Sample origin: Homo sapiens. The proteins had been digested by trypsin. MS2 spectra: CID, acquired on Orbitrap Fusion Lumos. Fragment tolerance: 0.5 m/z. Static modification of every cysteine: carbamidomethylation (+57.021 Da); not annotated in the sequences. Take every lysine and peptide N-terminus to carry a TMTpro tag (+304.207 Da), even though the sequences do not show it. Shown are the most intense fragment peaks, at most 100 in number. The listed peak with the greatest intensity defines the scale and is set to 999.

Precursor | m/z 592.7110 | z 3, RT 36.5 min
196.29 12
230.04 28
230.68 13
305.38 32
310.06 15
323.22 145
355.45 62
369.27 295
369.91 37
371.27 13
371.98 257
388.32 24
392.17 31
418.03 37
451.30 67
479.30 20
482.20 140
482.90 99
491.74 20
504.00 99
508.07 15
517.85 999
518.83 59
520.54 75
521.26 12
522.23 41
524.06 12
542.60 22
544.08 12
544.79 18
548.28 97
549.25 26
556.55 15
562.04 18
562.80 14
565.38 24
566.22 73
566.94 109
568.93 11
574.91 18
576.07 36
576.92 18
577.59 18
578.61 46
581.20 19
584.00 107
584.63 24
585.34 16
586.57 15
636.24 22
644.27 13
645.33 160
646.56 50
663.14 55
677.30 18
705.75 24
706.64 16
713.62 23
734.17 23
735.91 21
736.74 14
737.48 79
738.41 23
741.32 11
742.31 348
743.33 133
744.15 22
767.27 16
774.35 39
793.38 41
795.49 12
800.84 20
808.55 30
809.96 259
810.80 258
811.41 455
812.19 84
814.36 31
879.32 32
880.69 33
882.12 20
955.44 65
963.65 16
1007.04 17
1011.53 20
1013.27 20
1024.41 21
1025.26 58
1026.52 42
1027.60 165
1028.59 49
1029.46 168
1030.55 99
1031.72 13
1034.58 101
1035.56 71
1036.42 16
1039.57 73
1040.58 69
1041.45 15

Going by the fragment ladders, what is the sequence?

From precursor m/z 592.7110 and charge 3+, the neutral mass comes to 1775.111 Da.

From the C-terminus, the y series, with water plus one proton (19.018) as its origin:
y1 451.30: +432.28 = K(+304.21)
y2 548.28: +96.98 = P
y3 645.33: +97.05 = P
y4 742.31: +96.98 = P
y? 1039.57: +297.26 = a gap (could be C(+57.02) + H, in either order)
Subtract the last y ion from the whole peptide (MH+): 736.55 = K(+304.21) with the terminal +304.21

b-ion ladder, read starting at the N-terminus, from a single proton (1.007):
b1 737.48: +736.47 = K(+304.21) with the terminal +304.21
b? 1034.58: +297.10 = a gap (could be C(+57.02) + H, in either order)

Putting the steps together: K<gap 297.10>PPPK. This is not a full sequence.

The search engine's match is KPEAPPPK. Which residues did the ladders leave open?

Gap 297.10 -> PEA (297.132)
Its calculated mass is 1775.113 Da, and the precursor gives 1775.111.

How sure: 99%
Fragment annotation:
y3 2+	323.22
b1 2+	369.27
y4 2+	371.98
y1	451.30
b3 2+	482.20
b4 2+	517.85
y2	548.28
y2 13C	549.25
y3	645.33
b1	737.48
b1 13C	738.41
y4	742.31
y4 13C	743.33
b4	1034.58
b4 13C	1035.56
y7	1039.57